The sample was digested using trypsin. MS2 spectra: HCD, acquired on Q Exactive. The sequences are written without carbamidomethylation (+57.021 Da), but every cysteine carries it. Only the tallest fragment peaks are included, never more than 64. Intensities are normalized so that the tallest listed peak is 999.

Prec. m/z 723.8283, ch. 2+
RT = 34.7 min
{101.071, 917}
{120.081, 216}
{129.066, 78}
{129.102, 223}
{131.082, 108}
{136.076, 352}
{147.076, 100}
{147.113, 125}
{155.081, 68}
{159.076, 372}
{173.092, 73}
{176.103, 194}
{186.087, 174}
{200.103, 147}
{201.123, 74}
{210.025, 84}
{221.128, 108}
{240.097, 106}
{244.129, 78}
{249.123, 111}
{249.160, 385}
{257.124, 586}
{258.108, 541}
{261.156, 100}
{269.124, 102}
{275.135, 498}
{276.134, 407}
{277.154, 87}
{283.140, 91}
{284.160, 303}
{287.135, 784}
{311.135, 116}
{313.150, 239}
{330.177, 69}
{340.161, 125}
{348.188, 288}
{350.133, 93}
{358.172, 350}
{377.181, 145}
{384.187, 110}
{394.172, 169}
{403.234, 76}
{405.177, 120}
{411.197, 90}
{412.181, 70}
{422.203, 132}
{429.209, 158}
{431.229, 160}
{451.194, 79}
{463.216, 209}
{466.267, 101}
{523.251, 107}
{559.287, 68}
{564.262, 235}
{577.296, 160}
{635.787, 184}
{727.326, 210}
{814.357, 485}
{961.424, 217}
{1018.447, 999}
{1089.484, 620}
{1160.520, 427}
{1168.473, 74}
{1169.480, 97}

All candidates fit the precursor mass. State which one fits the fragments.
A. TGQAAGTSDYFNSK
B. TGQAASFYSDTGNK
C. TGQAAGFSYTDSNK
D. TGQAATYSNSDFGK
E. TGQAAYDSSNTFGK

C. Matched b and y ions stand at 10 for A, 9 for B, 15 for C, 8 for D and 8 for E.

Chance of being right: 99%
Fragment ions:
Imm-Q 101.071
Imm-F 120.081
int AG 129.066
y(1)-H2O 129.102
a(2) 131.082
Imm-Y 136.076
y(1) 147.113
b(2) 159.076
int GQ 186.087
int QA 200.103
y(2)-NH3 244.129
int GQA 257.124
y(2) 261.156
b(3)-H2O 269.124
int AGF 276.134
b(3) 287.135
y(3)-H2O 330.177
b(4)-H2O 340.161
y(3) 348.188
b(4) 358.172
b(5)-H2O 411.197
b(5)-NH3 412.181
b(5) 429.209
y(4) 463.216
y(5) 564.262
y(12)-H2O++ 635.787
y(6) 727.326
y(7) 814.357
y(8) 961.424
y(9) 1018.447
y(10) 1089.484
y(11) 1160.520
b(12)-NH3 1169.480